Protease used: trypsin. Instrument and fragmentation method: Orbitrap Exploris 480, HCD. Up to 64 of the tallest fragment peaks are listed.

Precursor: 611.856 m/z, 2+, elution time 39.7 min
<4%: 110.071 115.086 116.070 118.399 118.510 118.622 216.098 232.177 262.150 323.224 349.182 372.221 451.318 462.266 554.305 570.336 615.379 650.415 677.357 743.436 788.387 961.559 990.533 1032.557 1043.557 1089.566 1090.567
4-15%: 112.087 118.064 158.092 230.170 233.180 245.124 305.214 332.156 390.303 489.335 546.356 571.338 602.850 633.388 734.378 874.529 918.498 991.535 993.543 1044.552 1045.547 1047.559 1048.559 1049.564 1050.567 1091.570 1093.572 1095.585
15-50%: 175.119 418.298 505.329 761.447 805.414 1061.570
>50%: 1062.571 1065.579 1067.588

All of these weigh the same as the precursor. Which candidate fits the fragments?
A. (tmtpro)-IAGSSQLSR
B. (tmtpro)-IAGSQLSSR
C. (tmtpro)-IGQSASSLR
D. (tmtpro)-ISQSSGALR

B
Ion matches (b and y): 10 for A, 14 for B, 5 for C and 5 for D.

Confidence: very strong
Interpreted peaks: y8 = 805.414; y1 = 175.119; b5 = 761.447; b1 = 418.298; whole tag = 305.214; y1-NH3 = 158.092; a1 = 390.303; b3 = 546.356; precursor-H2O^2 = 602.850; y7 = 734.378; b6 = 874.529; b2 = 489.335; b4 = 633.388; y2-NH3 = 245.124; y3-NH3 = 332.156; immonium R-NH3 = 112.087; y2 = 262.150; b7 = 961.559; b4-H2O = 615.379; y8-NH3 = 788.387; y6 = 677.357; y3 = 349.182; y4 = 462.266; b5-H2O = 743.436; int(AGS) = 216.098